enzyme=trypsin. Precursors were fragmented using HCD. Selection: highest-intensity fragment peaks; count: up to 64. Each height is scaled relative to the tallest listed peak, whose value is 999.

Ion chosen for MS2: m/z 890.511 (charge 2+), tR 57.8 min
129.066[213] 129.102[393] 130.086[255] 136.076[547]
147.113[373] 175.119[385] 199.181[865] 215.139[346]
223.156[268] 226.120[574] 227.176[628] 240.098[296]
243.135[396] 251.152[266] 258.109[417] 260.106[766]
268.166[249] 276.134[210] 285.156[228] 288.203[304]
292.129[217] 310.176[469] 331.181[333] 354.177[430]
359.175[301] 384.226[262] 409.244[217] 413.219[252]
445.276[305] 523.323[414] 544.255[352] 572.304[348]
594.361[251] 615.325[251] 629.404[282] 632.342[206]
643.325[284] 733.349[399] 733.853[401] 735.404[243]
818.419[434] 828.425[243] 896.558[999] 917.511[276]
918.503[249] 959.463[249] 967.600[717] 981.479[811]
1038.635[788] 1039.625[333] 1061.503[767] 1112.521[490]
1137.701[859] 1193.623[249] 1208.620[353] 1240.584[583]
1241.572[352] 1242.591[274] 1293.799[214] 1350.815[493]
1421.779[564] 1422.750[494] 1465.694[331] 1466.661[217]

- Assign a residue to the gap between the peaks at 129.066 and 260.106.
  The two peaks differ by 131.040; this matches methionine (M), residue mass 131.040.

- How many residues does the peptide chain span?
  The peptide is 21 residues long.

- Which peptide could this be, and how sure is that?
  1. AGMVAGGVVAAPVALAAVGAK: 0.99

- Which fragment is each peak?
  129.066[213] [b2] 129.102[393] [y1-H2O] 130.086[255] [y1-NH3] 136.076[547] [?]
147.113[373] [y1] 175.119[385] [?] 199.181[865] [?] 215.139[346] [?]
223.156[268] [?] 226.120[574] [?] 227.176[628] [?] 240.098[296] [?]
243.135[396] [?] 251.152[266] [?] 258.109[417] [?] 260.106[766] [b3]
268.166[249] [int. APV] 276.134[210] [?] 285.156[228] [int. VAGG] 288.203[304] [?]
292.129[217] [?] 310.176[469] [?] 331.181[333] [a4] 354.177[430] [?]
359.175[301] [b4] 384.226[262] [?] 409.244[217] [?] 413.219[252] [?]
445.276[305] [y5] 523.323[414] [int. PVALAA] 544.255[352] [b7] 572.304[348] [?]
594.361[251] [?] 615.325[251] [a8] 629.404[282] [y7] 632.342[206] [?]
643.325[284] [b8] 733.349[399] [?] 733.853[401] [?] 735.404[243] [?]
818.419[434] [?] 828.425[243] [?] 896.558[999] [y10] 917.511[276] [?]
918.503[249] [?] 959.463[249] [?] 967.600[717] [y11] 981.479[811] [?]
1038.635[788] [y12] 1039.625[333] [?] 1061.503[767] [?] 1112.521[490] [?]
1137.701[859] [y13] 1193.623[249] [?] 1208.620[353] [?] 1240.584[583] [?]
1241.572[352] [?] 1242.591[274] [?] 1293.799[214] [y15] 1350.815[493] [y16]
1421.779[564] [?] 1422.750[494] [?] 1465.694[331] [?] 1466.661[217] [?]

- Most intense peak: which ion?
  It is y10 at m/z 896.558: the last 10 residues (PVALAAVGAK), charge 1+.